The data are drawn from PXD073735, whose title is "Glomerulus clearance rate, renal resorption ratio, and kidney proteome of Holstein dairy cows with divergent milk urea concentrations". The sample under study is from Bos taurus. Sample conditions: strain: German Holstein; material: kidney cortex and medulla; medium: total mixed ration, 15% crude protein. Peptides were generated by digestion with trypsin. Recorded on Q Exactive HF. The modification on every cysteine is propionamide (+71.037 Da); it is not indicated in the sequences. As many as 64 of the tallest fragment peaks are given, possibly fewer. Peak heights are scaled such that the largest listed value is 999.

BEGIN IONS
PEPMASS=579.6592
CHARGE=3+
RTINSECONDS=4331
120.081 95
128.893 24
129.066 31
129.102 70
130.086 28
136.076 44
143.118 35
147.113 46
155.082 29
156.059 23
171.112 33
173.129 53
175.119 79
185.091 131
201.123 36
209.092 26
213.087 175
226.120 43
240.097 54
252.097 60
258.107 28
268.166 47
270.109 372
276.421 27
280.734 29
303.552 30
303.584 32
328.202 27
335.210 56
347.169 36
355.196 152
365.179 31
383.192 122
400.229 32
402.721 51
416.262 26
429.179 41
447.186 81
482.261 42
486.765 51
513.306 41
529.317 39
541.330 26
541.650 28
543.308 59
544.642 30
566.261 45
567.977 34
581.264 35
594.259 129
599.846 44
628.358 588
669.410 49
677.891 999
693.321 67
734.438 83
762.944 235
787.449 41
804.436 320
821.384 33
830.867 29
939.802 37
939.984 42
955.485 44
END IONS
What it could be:
- DPGIVGLLTSDRLPAGR 99%
Elemental formula: C75H129N23O24
Calculated mass: 1735.9581 Da
Mass error: -1.3 ppm
Explained intensity: 67%
Cleavages seen: 11 of 16
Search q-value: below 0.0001
Taxon: Bos taurus
Measured neutral mass: 1735.956 Da
Fragment assignments: 129.066 int(AG); 143.118 int(GI-CO); 155.082 int(PG); 171.112 int(GI); 175.119 y1; 185.091 a2; 213.087 b2; 226.120 int(PAG); 252.097 b3-H2O; 268.166 int(PGI); 270.109 b3; 335.210 y6^2; 355.196 a4; 365.179 b4-H2O; 383.192 b4; 400.229 y4; 482.261 b5; 486.765 y9^2; 513.306 y5; 543.308 y10^2; 599.846 y11^2; 628.358 y12^2; 669.410 y6; 677.891 y13^2; 734.438 y14^2; 762.944 y15^2; 955.485 y9-NH3